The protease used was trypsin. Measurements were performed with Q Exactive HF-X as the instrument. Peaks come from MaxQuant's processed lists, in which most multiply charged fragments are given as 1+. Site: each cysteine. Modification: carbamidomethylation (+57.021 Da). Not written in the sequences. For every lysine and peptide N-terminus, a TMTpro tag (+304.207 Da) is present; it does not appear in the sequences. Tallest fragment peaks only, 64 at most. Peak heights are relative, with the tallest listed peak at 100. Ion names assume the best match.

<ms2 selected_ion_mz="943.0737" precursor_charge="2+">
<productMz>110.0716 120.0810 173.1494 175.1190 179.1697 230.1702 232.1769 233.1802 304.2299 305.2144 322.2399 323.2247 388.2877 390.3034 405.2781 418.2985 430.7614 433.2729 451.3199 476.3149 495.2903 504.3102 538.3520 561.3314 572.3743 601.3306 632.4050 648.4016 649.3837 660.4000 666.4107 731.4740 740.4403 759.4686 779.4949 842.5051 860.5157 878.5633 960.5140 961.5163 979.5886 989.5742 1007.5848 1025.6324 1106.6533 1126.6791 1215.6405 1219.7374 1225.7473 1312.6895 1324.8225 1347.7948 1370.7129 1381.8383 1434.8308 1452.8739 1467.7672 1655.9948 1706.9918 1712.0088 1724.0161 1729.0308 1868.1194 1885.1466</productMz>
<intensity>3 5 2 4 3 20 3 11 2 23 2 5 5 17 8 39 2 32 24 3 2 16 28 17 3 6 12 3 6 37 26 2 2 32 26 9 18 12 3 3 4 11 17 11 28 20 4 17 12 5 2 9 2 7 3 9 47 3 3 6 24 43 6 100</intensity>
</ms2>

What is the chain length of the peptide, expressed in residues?
It contains 12 residues.

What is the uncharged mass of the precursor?
1884.133 Da, i.e. (m/z − 1.00728) × 2.

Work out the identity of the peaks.
* 120.0810 = imm. F
* 305.2144 = cleaved tag
* 405.2781 = a1+
* 433.2729 = b1+
* 451.3199 = y1+
* 476.3149 = a2+
* 504.3102 = b2+
* 538.3520 = y2+
* 561.3314 = b3+
* 632.4050 = a4+
* 648.4016 = y3-H2O+
* 649.3837 = y3-NH3+
* 660.4000 = b4+
* 666.4107 = y3+
* 731.4740 = a5+
* 759.4686 = b5+
* 779.4949 = y4+
* 842.5051 = b6-H2O+
* 860.5157 = b6+
* 878.5633 = y5+
* 979.5886 = a7+
* 989.5742 = b7-H2O+
* 1007.5848 = b7+
* 1025.6324 = y6+
* 1106.6533 = b8+
* 1126.6791 = y7+
* 1219.7374 = b9+
* 1225.7473 = y8+
* 1324.8225 = y9+
* 1347.7948 = b10+
* 1381.8383 = y10+
* 1434.8308 = b11+
* 1452.8739 = y11+
* 1885.1466 = prec+

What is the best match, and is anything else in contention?
QAGVVTFVIQSK [99%]

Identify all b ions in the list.
b1, b2, b3, b4, b5, b6, b7, b8, b9, b10 and b11.